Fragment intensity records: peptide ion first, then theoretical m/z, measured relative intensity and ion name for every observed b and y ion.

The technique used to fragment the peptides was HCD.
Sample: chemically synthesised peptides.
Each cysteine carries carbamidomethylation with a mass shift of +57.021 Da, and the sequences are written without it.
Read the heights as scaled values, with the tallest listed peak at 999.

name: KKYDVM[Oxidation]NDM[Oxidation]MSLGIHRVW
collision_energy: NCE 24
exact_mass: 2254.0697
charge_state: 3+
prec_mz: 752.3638
peaks:
  129.1022: 500  # b2^2+
  205.0972: 166  # y1
  257.1972: 166  # b2
  384.2192: 166  # y6^2+
  460.2667: 166  # y3
  597.3256: 500  # y4
  623.3152: 166  # y10^2+
  644.7722: 166  # b10^2+
  688.2881: 333  # b11^2+
  744.8302: 333  # b12^2+
  767.4311: 999  # y6
  773.3409: 166  # b13^2+
  880.5152: 333  # y7
  967.5472: 333  # y8
  999.9471: 500  # y16^2+

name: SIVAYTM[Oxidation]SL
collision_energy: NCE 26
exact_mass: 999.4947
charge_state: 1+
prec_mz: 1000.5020
peaks:
  300.1918: 340  # b3
  366.1693: 430  # y3
  371.2289: 739  # b4
  467.2170: 999  # y4
  534.2922: 310  # b5
  630.2803: 709  # y5
  635.3399: 380  # b6
  701.3174: 559  # y6
  782.3753: 340  # b7
  800.3859: 380  # y7
  869.4073: 320  # b8

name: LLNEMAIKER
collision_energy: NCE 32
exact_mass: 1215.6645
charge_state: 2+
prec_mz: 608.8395
peaks:
  175.1190: 160  # y1
  227.1754: 290  # b2
  304.1616: 100  # y2
  341.2183: 140  # b3
  374.2127: 60  # y6^2+
  432.2565: 210  # y3
  438.7340: 60  # y7^2+
  470.2609: 90  # b4
  495.7555: 559  # y8^2+
  545.3406: 220  # y4
  552.2975: 410  # y9^2+
  601.3014: 20  # b5
  616.3777: 509  # y5
  672.3385: 30  # b6
  747.4182: 529  # y6
  876.4608: 330  # y7
  990.5037: 999  # y8
  1042.5602: 20  # b9
  1103.5878: 70  # y9

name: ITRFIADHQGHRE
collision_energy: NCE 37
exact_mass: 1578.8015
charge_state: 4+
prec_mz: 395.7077
peaks:
  148.0604: 10  # y1
  215.1390: 20  # b2
  221.1139: 30  # y3^2+
  249.6246: 20  # y4^2+
  304.1616: 150  # y2
  371.2401: 130  # b3
  382.1833: 170  # y6^2+
  439.6968: 20  # y7^2+
  441.2205: 180  # y3
  475.2154: 40  # y8^2+
  489.5798: 70  # y12^3+
  498.2419: 999  # y4
  518.3085: 200  # b4
  626.3005: 639  # y5
  763.3594: 80  # y6
  817.4567: 30  # b7
  878.3864: 30  # y7
  949.4235: 20  # y8

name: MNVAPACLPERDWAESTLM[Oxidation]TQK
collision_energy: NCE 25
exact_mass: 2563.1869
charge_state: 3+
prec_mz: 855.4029
peaks:
  246.0907: 293  # b2
  345.1591: 343  # b3
  376.2191: 10  # y3
  416.1962: 161  # b4
  741.3563: 40  # y12^2+
  824.4182: 20  # y7
  854.4040: 61  # y14^2+
  910.9460: 20  # y15^2+
  953.4608: 20  # y8
  990.9613: 30  # y16^2+
  1024.4979: 20  # y9
  1026.4799: 30  # y17^2+
  1075.0062: 999  # y18^2+
  1110.5248: 262  # y19^2+
  1160.0591: 101  # y20^2+
  1217.0804: 30  # y21^2+

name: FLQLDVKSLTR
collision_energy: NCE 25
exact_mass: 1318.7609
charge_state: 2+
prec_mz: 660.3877
peaks:
  175.1190: 70  # y1
  261.1598: 270  # b2
  276.1666: 50  # y2
  389.2183: 490  # b3
  389.2507: 40  # y3
  409.7402: 10  # y7^2+
  466.2822: 60  # y8^2+
  476.2827: 250  # y4
  502.3024: 90  # b4
  530.3115: 999  # y9^2+
  586.8535: 360  # y10^2+
  604.3777: 270  # y5
  617.3293: 160  # b5
  703.4461: 310  # y6
  716.3978: 120  # b6
  818.4730: 519  # y7
  844.4927: 20  # b7
  931.5571: 519  # y8
  1044.6088: 10  # b9
  1059.6157: 340  # y9
  1145.6565: 30  # b10

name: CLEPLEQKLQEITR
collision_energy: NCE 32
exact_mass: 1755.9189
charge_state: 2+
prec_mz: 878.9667
peaks:
  175.1190: 120  # y1
  274.1220: 509  # b2
  276.1666: 60  # y2
  389.2507: 100  # y3
  403.1646: 380  # b3
  500.2173: 50  # b4
  518.2933: 100  # y4
  572.8196: 30  # y9^2+
  613.3014: 50  # b5
  629.3617: 60  # y10^2+
  646.3519: 210  # y5
  677.8881: 999  # y11^2+
  742.4094: 90  # y12^2+
  759.4359: 280  # y6
  798.9514: 20  # y13^2+
  887.5309: 290  # y7
  1015.5895: 390  # y8
  1144.6321: 340  # y9
  1257.7162: 140  # y10
  1354.7689: 979  # y11
  1483.8115: 210  # y12

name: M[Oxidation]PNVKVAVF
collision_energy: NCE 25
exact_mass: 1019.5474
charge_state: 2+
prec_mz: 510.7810
peaks:
  166.0863: 999  # y1
  245.0954: 150  # b2
  265.1547: 260  # y2
  336.1918: 20  # y3
  343.1887: 30  # b6^2+
  359.1384: 30  # b3
  378.7073: 220  # b7^2+
  428.2415: 609  # b8^2+
  437.2633: 140  # y8^2+
  458.2068: 140  # b4
  563.3552: 120  # y5
  586.3018: 60  # b5
  662.4236: 80  # y6
  685.3702: 160  # b6
  756.4073: 430  # b7
  776.4665: 150  # y7
  855.4757: 539  # b8
  873.5193: 180  # y8

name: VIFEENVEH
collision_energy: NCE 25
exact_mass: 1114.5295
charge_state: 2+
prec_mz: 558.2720
peaks:
  156.0768: 30  # y1
  213.1598: 320  # b2
  285.1194: 30  # y2
  360.2282: 30  # b3
  384.1878: 10  # y3
  452.1958: 220  # y7^2+
  489.2708: 10  # b4
  498.2307: 40  # y4
  508.7378: 50  # y8^2+
  627.2733: 120  # y5
  756.3159: 180  # y6
  903.3843: 999  # y7
  1016.4683: 50  # y8

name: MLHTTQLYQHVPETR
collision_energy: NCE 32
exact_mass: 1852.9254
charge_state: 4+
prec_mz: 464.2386
peaks:
  175.1190: 60  # y1
  251.6346: 100  # y4^2+
  276.1666: 280  # y2
  292.6467: 10  # b5^2+
  356.6760: 20  # b6^2+
  369.6983: 100  # y6^2+
  382.1907: 100  # b3
  405.2092: 50  # y3
  433.7276: 20  # y7^2+
  483.2384: 50  # b4
  502.2620: 999  # y4
  515.2593: 140  # y8^2+
  537.2742: 30  # y13^3+
  571.8013: 90  # y9^2+
  574.9689: 10  # y14^3+
  584.2861: 40  # b5
  601.3304: 220  # y5
  627.3084: 60  # b10^2+
  712.3447: 80  # b6
  736.8782: 20  # y12^2+
  738.3893: 180  # y6
  825.4287: 30  # b7
  866.4479: 40  # y7
  988.4921: 10  # b8
  1029.5112: 20  # y8
  1116.5507: 20  # b9

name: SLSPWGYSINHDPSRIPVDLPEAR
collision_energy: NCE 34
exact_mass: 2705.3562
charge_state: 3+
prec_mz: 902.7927
peaks:
  175.1190: 210  # y1
  201.1234: 290  # b2
  246.1561: 390  # y2
  288.1554: 70  # b3
  472.2514: 100  # y4
  585.3355: 999  # y5
  628.3090: 30  # b6
  675.3804: 879  # y12^2+
  700.3624: 30  # y6
  732.8939: 50  # y13^2+
  801.4233: 40  # y14^2+
  858.4448: 160  # y15^2+
  896.4836: 200  # y8
  914.9869: 70  # y16^2+
  958.5029: 220  # y17^2+
  1009.5677: 40  # y9
  1040.0345: 110  # y18^2+
  1061.5212: 20  # b19^2+
  1068.5453: 410  # y19^2+
  1161.5850: 150  # y20^2+
  1210.1113: 100  # y21^2+
  1253.6273: 50  # y22^2+
  1349.7535: 120  # y12
  1357.6172: 20  # b12